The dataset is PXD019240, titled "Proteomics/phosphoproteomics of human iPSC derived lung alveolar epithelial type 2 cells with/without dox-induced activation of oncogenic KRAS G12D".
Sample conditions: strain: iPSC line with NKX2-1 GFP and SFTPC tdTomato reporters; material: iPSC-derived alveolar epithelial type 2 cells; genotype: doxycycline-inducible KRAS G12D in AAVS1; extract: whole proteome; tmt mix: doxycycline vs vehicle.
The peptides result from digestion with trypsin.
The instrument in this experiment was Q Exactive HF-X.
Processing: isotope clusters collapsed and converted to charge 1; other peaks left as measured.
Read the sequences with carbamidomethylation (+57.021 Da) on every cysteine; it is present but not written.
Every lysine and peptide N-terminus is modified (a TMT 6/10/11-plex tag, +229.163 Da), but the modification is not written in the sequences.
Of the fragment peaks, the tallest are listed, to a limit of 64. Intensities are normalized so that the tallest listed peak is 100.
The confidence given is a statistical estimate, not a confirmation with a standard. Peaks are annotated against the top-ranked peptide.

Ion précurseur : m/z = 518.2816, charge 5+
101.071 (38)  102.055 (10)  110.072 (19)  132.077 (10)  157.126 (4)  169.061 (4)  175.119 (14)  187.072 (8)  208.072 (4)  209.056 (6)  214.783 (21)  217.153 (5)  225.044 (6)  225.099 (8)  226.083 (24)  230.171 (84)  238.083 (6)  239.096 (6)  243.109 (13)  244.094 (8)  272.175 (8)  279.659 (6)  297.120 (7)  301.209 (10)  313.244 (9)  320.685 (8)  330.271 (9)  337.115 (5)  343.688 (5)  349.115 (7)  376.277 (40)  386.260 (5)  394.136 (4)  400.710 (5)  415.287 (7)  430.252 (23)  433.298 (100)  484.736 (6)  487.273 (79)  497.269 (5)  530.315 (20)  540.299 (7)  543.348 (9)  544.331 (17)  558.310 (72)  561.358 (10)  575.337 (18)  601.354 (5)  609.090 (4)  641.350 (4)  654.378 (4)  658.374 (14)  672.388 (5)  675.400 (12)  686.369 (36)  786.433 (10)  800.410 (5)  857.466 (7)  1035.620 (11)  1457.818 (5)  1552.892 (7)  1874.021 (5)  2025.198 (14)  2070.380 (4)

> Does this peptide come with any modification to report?
None to report.

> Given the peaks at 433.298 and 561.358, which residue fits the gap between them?
Peak-to-peak difference 128.060; matches glutamine (Q), residue mass 128.059.

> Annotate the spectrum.
101.071 imm Q, 102.055 imm E, 169.061 internal EG-H2O, 187.072 internal EG, 217.153 y2++, 226.083 internal GEG-H2O, 230.171 whole tag, 243.109 internal QN, 244.094 internal GEG, 301.209 b1, 376.277 y1, 415.287 y2-H2O, 430.252 b2, 433.298 y2, 487.273 b3, 530.315 a4, 540.299 b4-H2O, 543.348 y3-H2O, 544.331 y3-NH3, 558.310 b4, 561.358 y3, 601.354 internal KGEG, 658.374 y4-NH3, 672.388 internal QKGE, 675.400 y4, 686.369 b5, 786.433 y5-NH3, 800.410 b6, 1457.818 y10-NH3

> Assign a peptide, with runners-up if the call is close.
* AEGAQNQGQKGEGAQNQGK	99%

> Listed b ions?
b1, b2, b3, b4, b5 and b6.